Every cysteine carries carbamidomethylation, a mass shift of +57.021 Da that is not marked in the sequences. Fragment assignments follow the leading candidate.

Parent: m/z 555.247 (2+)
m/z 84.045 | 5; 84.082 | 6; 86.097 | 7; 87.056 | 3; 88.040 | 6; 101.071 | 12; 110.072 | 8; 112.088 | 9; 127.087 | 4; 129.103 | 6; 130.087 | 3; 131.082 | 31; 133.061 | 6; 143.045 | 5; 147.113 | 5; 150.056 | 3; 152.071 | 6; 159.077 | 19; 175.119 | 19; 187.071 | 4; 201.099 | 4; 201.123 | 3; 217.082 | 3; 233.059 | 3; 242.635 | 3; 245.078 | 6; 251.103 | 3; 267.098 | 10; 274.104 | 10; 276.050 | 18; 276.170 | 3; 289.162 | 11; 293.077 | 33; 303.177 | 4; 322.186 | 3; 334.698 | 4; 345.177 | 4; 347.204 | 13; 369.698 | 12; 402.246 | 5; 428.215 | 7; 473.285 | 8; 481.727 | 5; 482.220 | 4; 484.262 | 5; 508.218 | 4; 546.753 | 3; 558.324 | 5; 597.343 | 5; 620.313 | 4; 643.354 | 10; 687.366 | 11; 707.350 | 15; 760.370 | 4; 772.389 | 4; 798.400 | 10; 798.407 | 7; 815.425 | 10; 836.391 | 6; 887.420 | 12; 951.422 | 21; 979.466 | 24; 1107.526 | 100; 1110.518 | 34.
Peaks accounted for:
- y1, 175.119
- y2, 289.162
- y3, 402.246
- y4, 473.285
- y5, 620.313
- y6, 707.350
- y7, 836.391
- y8, 951.422
- b2, 159.077
- b3, 274.104
- y6-CH4SO, 643.354
- y6-H2O(2+), 345.177
- y8-CH4SO, 887.420
- a2, 131.082
- imm(E-H2O), 84.045
- imm(L/I), 86.097
- imm(N), 87.056
- imm(D), 88.040
- imm(R-NH3), 112.088
Proposed sequence: SADESM[Oxidation]AINR, 99%
Molecular formula: C42H72N14O19S; Calculated monoisotopic mass: 1108.4819 Da; Explained intensity: 32%; Bonds covered: 8 of 9; Measured neutral mass: 1108.479 Da; Residues whose order the peaks leave open: S1-A2

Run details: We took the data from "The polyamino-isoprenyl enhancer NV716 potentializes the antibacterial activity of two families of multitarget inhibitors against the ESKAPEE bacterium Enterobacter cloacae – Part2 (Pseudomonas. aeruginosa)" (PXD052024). Organism: Pseudomonas aeruginosa BWHPSA046. Sample conditions: strain: PAO1; material: total cell lysate; extract: streptavidin enrichment of desthiobiotin-clicked proteins. The protein sample was treated with trypsin for digestion. Data acquired on Q Exactive Plus. Fragment peaks have been charge-reduced to 1+ wherever their charge could be determined.